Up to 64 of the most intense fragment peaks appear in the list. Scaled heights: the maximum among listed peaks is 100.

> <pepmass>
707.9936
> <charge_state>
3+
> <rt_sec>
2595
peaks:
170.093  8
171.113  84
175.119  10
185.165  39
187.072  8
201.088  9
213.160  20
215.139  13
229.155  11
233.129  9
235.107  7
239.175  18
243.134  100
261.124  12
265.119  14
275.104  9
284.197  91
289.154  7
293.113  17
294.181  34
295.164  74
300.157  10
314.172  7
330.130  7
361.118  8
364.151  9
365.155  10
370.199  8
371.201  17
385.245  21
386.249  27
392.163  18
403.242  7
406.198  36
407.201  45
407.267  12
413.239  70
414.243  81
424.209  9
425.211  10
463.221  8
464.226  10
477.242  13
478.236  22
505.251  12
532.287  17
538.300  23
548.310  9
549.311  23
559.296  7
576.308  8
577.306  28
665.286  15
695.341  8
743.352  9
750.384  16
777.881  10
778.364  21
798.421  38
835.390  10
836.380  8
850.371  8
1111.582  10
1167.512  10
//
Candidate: VLQQGDIGEC(+57.02)AEPYMIFK plus an aluminium ion in place of three protons (+23.958 Da), site not determined
Confidence: 40%
Annotation: 185.165 is a2 | 213.160 is b2 | 294.181 is y2 | 407.267 is y3 | 538.300 is y4 | 665.286 is b6 | 778.364 is b7 | 798.421 is y6 | 835.390 is b8

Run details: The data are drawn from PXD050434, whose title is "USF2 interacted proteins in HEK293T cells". Source species: Homo sapiens. Experimental condition: strain: HEK293T; material: cells; genotype: overexpression of GFP-USF2; treatment: GFP-Trap pull-down (bait GFP-USF2); extract: GFP-Trap eluate. The proteins were cleaved with trypsin. Recorded with HCD fragmentation (instrument: Orbitrap Exploris 240).